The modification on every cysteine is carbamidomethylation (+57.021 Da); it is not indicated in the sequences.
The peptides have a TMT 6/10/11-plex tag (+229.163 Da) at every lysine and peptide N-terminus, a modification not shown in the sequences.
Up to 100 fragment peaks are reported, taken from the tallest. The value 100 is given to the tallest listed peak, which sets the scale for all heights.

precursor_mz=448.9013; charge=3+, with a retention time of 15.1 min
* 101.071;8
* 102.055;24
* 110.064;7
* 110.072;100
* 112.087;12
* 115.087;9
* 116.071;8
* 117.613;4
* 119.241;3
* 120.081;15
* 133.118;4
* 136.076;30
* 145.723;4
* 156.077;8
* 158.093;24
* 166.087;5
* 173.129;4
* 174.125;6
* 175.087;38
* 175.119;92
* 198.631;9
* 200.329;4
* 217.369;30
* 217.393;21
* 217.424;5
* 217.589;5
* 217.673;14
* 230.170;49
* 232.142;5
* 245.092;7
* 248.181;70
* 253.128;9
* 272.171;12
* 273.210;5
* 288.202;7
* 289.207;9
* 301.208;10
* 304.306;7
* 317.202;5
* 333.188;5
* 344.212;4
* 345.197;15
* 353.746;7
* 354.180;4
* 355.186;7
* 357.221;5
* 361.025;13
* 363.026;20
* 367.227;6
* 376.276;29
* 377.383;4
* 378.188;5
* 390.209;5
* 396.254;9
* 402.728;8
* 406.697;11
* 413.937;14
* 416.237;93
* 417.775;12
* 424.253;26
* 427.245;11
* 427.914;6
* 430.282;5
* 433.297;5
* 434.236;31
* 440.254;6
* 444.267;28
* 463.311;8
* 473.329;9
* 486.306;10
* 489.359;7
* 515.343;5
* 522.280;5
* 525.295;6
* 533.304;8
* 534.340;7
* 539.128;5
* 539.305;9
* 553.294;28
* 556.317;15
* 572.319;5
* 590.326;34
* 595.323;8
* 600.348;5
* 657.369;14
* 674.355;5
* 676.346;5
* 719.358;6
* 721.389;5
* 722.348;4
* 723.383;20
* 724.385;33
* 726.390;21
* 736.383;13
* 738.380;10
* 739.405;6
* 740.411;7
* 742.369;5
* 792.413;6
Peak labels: [(175.119, "y1 +R"), (232.142, "y2 +G"), (333.188, "y3 +T"), (434.236, "y4 +T"), (533.304, "y5 +V"), (590.326, "y6 +G"), (424.253, "b2 +GH"), (553.294, "b3 +E"), (378.188, "b4++ +W[Oxidation]"), (406.697, "b5++ +G"), (158.093, "y1-NH3"), (572.319, "y6-H2O"), (396.254, "a2"), (525.295, "a3"), (102.055, "imm(E)"), (110.072, "imm(H)"), (112.087, "imm(R-NH3)"), (230.170, "intact tag")]
Peptide matches:
#1 GHEW[Oxidation]GVTTGR [strong, 90%]
Molecular formula: C55[13C]4H90N17[15N]O18; Calculated mass: 1343.6785 Da; Error: +2.6 ppm; Bond coverage: 8 of 9; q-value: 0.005; Organism: Rattus norvegicus; Precursor neutral mass: 1343.682 Da

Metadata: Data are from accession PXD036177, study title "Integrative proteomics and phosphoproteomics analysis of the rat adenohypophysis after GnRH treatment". The material is from Rattus norvegicus. The sample: material: adenohypophysis; multiplexed conditions: negative control and GnRH (gonadorelin) treated. Protease used: trypsin. Setup: Q Exactive HF, HCD.